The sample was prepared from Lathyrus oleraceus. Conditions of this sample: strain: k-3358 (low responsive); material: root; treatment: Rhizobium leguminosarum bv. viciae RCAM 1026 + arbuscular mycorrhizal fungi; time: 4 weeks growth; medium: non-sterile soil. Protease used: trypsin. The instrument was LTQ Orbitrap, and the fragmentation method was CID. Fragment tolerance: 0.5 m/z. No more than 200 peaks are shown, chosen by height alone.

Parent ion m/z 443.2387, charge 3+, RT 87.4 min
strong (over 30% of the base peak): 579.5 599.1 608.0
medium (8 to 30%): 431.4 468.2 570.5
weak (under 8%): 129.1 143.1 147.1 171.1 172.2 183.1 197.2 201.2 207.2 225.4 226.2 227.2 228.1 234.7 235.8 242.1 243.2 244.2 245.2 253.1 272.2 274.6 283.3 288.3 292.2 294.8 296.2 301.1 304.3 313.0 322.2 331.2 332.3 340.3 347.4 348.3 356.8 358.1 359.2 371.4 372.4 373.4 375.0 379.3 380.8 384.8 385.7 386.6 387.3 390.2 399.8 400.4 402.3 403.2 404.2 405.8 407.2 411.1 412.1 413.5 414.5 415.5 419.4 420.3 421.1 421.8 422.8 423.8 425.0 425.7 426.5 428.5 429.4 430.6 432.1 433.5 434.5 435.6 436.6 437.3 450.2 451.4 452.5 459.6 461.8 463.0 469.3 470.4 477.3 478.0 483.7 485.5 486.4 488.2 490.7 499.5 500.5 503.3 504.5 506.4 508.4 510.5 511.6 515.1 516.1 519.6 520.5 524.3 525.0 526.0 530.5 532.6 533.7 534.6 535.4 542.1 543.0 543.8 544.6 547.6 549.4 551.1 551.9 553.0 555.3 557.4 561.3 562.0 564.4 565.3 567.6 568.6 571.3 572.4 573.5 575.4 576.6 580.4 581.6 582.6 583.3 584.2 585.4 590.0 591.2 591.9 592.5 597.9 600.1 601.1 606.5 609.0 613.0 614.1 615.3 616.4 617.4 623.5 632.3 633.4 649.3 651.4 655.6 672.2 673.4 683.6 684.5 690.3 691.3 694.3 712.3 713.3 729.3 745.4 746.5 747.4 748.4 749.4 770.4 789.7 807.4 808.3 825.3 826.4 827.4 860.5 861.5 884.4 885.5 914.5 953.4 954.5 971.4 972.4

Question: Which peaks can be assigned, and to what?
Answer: y4 = 468.2, y4++ = 234.7, y5++ = 292.2, y9++ = 551.1, y10++ = 579.5, y10+++ = 386.6, y11++ = 608.0, y11+++ = 405.8, b2 = 171.1, b7 = 745.4, b8++ = 430.6, b9++ = 499.5, y4-H2O = 450.2, y10-H2O++ = 570.5, y4-H2O 13C = 451.4, y4 13C = 469.3, b7 13C = 746.5

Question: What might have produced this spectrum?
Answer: LGGFKIEDHSPK
Confidence: almost certain, 99%

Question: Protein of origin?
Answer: Glutathione S-transferase (KIW84_021437, A0A9D5B9B4, Pisum sativum), residues 172 to 183.